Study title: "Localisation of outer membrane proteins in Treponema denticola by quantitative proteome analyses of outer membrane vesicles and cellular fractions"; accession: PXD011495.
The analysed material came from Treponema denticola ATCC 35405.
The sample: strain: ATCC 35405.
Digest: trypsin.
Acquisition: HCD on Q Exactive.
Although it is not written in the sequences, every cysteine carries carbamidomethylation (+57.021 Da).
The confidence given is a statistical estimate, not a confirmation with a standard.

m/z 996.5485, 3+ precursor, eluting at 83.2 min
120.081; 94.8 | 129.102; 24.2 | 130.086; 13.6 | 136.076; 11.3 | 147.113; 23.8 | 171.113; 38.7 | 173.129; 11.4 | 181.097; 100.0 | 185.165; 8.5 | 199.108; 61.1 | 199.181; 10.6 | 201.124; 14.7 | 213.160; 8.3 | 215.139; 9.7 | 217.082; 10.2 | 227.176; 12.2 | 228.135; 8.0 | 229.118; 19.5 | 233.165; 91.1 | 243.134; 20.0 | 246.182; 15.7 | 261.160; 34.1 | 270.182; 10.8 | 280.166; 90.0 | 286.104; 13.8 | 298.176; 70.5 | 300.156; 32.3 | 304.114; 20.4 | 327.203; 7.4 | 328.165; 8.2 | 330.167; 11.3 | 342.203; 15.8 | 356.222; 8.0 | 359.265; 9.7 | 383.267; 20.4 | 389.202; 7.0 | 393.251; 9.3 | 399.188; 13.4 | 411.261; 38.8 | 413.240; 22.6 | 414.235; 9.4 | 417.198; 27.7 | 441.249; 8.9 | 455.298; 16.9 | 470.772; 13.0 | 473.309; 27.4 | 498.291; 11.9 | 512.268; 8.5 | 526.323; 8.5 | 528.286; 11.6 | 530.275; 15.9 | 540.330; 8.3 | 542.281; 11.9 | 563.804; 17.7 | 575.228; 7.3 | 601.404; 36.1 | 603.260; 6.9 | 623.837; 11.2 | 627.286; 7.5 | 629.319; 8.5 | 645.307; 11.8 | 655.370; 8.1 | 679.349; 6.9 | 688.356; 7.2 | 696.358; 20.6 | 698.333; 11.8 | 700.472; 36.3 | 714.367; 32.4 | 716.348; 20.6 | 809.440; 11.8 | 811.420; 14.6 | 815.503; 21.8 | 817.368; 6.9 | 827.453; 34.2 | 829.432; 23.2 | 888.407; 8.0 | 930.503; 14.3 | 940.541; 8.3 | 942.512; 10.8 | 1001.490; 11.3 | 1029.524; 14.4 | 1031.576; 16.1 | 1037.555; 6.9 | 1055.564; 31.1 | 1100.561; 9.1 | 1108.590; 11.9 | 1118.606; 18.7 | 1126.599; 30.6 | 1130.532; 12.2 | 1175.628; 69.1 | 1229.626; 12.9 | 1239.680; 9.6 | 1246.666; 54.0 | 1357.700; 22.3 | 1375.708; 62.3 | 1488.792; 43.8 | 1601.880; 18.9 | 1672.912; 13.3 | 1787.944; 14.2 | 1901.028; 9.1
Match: LFPTVLSSEILDALIEAGSTDDVKNLVK
Reliability: very strong
PTMs: none | Molecular formula: C134H223N31O45 | Theoretical neutral mass: 2986.6114 Da | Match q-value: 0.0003 | Protein match: Transcription elongation factor GreA (greA, Q73J81) | Organism: Treponema denticola | Order taken from the database: L1-F2, P3-I10, T20-D21
Fragment matches:
120.081	imm. F
233.165	a2
280.166	int(PTV-H2O)
298.176	int(PTV)
1175.628	y11
1375.708	y13
1246.666	y12
1488.792	y14
411.261	int(PTVL)
700.472	y6
601.404	y5
261.160	b2
300.156	int(LDA)
417.198	int(LSSE)
473.309	y4
129.102	y1-H2O
147.113	y1
413.240	int(ILDA)
1357.700	y13-H2O
815.503	y7
304.114	int(SSE)
1601.880	y15
1118.606	y10
455.298	y4-H2O
1031.576	y9
342.203	int(ILD)
246.182	y2
1787.944	y17
286.104	int(SSE-H2O)
130.086	y1-NH3
1672.912	y16
498.291	int(PTVLS)
330.167	int(SEI)
623.837	y12²⁺
942.512	y18-NH3²⁺
359.265	y3
1901.028	y18
441.249	b4-H2O
327.203	int(NLV)
688.356	y13²⁺
679.349	y13-H2O²⁺